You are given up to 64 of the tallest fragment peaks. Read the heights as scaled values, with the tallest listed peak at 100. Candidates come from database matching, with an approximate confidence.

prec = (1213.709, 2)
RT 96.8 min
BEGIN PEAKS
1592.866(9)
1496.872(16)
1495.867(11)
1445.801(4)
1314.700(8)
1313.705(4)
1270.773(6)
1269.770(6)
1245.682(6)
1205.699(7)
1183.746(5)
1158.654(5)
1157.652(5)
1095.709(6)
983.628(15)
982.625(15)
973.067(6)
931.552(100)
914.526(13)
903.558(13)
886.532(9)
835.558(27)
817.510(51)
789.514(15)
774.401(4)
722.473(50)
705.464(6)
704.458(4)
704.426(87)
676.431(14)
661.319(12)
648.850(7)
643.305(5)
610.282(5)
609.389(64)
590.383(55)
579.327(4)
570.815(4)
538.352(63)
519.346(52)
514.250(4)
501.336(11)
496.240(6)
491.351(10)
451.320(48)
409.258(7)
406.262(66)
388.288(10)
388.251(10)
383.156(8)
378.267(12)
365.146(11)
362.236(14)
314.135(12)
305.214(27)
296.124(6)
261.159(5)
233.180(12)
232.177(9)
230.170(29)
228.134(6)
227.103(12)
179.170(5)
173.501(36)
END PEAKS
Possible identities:
* [TMTpro]-TLANLNPESSLFIIASK[TMTpro], 99%
Formula: C98[13C]14H186N22[15N]4O32 | Monoisotopic mass: 2425.4078 Da | Share of listed intensity explained: 79% | From protein: Glucose-6-phosphate isomerase (Gpi, Q6P6V0) | Species: Rattus norvegicus | Neutral mass: 2425.403 Da | Order taken from the database: P7-E8
Marked peaks: {"internal PE": 227.103, "internal NL": 228.134, "internal LF": 261.159, "internal PES-H2O": 296.124, "tag ion": 305.214, "internal PES": 314.135, "a1": 378.267, "b1": 406.262, "y1": 451.320, "a2": 491.351, "b2-H2O": 501.336, "internal PESSL": 514.250, "b2": 519.346, "y2": 538.352, "b3": 590.383, "y3": 609.389, "internal PESSLF": 661.319, "a4": 676.431, "b4": 704.426, "y4-H2O": 704.458, "y4": 722.473, "a5": 789.514, "b5": 817.510, "y5": 835.558, "a6": 903.558, "b6-NH3": 914.526, "b6": 931.552, "y6": 982.625, "y6 iso1": 983.628, "y7": 1095.709, "b8": 1157.652, "b8 iso1": 1158.654, "y9": 1269.770, "y9 iso1": 1270.773, "b10-H2O": 1313.705, "y11": 1495.867, "y11 iso1": 1496.872}

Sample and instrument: The origin of the sample is Rattus norvegicus. Cleavage enzyme: trypsin. Note that the data were acquired on Orbitrap Fusion with HCD fragmentation.